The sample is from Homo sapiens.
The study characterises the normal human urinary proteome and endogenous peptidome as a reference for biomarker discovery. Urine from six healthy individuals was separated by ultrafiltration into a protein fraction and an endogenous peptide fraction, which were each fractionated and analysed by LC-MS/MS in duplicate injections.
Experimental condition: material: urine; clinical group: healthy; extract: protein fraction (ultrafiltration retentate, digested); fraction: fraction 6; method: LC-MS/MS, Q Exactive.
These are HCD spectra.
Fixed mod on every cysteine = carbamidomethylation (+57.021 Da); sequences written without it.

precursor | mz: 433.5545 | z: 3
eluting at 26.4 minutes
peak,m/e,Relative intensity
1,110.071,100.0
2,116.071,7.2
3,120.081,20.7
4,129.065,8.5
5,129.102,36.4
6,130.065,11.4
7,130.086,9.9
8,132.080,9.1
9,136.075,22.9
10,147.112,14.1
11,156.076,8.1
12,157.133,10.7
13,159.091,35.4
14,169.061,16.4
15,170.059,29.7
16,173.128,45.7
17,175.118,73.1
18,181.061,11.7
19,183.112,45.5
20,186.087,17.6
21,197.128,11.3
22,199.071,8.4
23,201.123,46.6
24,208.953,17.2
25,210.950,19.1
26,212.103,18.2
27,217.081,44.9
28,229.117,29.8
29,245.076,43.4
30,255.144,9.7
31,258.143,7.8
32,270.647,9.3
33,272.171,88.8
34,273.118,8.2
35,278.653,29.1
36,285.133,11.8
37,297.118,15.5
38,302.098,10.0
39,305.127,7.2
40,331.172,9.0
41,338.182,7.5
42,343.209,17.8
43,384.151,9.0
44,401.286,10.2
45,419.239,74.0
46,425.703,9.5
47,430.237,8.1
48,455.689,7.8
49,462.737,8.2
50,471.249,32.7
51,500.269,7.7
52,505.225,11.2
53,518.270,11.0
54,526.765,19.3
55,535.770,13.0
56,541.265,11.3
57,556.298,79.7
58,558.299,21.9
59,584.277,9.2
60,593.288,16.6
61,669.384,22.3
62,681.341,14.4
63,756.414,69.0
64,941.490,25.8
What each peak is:
m/z 175.118: y1 +R
m/z 272.171: y2 +P
m/z 419.239: y3 +F
m/z 556.298: y4 +H
m/z 278.653: y4^2
m/z 669.384: y5 +L
m/z 756.414: y6 +S
m/z 941.490: y8 +GQ
m/z 471.249: y8^2
m/z 535.770: y9^2 +E
m/z 593.288: y10^2 +D
m/z 229.117: b2 +LD
m/z 255.144: y2-NH3
m/z 462.737: y8-NH3^2
m/z 526.765: y9-H2O^2
m/z 584.277: y10-H2O^2
m/z 201.123: a2
m/z 186.087: internal-GQ
m/z 217.081: internal-DE-CO
m/z 245.076: internal-DE
m/z 273.118: internal-GQS
m/z 285.133: internal-HF
m/z 302.098: internal-DEG
m/z 338.182: internal-SLH
m/z 110.071: imm(H)
m/z 120.081: imm(F)
Best hit: LDEGQSLHFPR
Conf.: firm
Also possible: none close
PTMs: none; Calculated monoisotopic mass: 1297.6415 Da; Organism: Homo sapiens; Order taken from the database: G4-Q5